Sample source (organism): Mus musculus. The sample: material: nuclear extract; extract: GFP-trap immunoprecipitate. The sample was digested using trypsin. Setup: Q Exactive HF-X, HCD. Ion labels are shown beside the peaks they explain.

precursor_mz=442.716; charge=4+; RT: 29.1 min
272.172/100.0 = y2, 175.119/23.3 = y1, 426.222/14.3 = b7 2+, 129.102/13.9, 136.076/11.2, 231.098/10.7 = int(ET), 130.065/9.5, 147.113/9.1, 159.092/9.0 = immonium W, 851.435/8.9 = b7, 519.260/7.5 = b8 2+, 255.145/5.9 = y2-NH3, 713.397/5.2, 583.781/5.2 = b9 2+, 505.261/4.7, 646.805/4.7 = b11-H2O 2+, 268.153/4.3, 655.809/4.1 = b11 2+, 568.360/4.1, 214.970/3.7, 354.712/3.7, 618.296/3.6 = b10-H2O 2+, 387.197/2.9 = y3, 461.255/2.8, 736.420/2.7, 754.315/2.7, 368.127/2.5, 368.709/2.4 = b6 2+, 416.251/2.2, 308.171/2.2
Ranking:
  LVRETHDWESGADPR: 99%
Chemical formula: C75H114N24O26 | Calculated mass: 1766.8336 Da | Matched intensity: 71% | Cleavages seen: 8 of 14 | Source protein: Zinc finger protein 646 (Zfp646, Q6NV66) | Precursor neutral mass: 1766.835 Da | Residues the ladder does not order: L1-H6, S10-G11